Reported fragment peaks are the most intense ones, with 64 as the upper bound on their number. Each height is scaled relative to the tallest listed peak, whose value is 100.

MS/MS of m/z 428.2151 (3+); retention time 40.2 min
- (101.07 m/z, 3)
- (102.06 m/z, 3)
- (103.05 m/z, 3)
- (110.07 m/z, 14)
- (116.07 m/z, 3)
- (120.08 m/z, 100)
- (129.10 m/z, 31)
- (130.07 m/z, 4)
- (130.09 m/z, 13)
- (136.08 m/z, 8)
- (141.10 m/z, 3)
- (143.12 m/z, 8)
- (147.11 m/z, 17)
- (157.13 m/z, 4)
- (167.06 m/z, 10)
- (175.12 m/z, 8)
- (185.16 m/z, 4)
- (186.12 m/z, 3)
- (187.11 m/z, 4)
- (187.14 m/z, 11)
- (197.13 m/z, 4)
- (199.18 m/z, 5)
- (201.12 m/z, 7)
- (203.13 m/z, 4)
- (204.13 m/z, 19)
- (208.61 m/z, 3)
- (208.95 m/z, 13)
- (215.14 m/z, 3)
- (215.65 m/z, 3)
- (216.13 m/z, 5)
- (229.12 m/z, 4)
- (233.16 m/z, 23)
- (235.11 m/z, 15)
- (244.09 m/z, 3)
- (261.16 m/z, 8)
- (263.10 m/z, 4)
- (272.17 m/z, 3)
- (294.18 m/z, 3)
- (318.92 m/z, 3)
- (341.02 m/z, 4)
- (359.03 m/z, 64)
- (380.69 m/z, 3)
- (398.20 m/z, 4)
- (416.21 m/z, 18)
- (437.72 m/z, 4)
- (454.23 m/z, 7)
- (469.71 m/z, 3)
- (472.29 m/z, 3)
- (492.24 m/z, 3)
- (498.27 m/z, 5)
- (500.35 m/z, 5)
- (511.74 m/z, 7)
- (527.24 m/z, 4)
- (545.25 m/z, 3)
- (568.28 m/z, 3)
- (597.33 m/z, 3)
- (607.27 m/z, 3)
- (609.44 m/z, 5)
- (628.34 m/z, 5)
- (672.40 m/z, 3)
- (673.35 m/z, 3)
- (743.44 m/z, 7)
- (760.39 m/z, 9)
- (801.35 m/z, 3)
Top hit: FLDFSKEPN[Deamidated]GK - 0.99
Calculated mass: 1281.6241 Da; Backbone bonds with an ion: 9 of 10; From protein: EF-hand calcium-binding domain-containing protein 6 (EFCAB6, Q5THR3); Neutral mass: 1281.623 Da
Fragment assignments: 147.11 is y1, 204.13 is y2, 416.21 is y4, 208.61 is y4^2, 545.25 is y5, 673.35 is y6, 760.39 is y7, 380.69 is y7^2, 454.23 is y8^2, 511.74 is y9^2, 568.28 is y10^2, 261.16 is b2, 129.10 is y1-H2O, 130.09 is y1-NH3, 186.12 is y2-H2O, 187.11 is y2-NH3, 398.20 is y4-H2O, 527.24 is y5-H2O, 233.16 is a2, 201.12 is int. LD-CO, 216.13 is int. SK, 229.12 is int. LD, 235.11 is int. FS, 263.10 is int. DF, 492.24 is int. FSKE, 102.06 is E immonium, 120.08 is F immonium

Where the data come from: Derived from Homo sapiens. Recorded for this sample: material: ejaculated spermatozoa. Proteolysis was carried out with trypsin. Method used for fragmentation: HCD.